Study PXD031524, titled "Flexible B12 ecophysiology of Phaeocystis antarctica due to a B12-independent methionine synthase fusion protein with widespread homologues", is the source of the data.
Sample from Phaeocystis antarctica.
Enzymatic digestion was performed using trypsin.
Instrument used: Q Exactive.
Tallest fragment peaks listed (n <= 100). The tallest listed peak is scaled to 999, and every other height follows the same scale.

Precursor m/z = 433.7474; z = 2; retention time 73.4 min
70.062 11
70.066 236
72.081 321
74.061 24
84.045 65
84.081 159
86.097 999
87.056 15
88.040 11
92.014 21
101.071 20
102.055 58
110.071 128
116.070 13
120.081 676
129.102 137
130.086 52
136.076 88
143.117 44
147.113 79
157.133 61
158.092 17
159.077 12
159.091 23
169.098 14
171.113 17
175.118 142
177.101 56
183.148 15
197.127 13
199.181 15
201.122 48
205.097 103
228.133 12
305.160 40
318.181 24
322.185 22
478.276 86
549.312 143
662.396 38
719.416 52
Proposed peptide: FGLAGVFR, probability 99%
PTMs: none; Chemical formula: C42H63N11O9; Calculated monoisotopic mass: 865.4810 Da; Error: -0.9 ppm; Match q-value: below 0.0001; Order not shown by the fragments: G5-V6
Matched peaks:
  175.12 y1
  322.19 y2
  478.28 y4
  549.31 y5
  662.40 y6
  719.42 y7
  205.10 b2
  318.18 b3
  158.09 y1-17
  305.16 y2-17
  177.10 a2
  143.12 GL-28 internal
  171.11 GL internal
  228.13 AGV internal
  72.08 imm V
  86.10 imm L/I
  120.08 imm F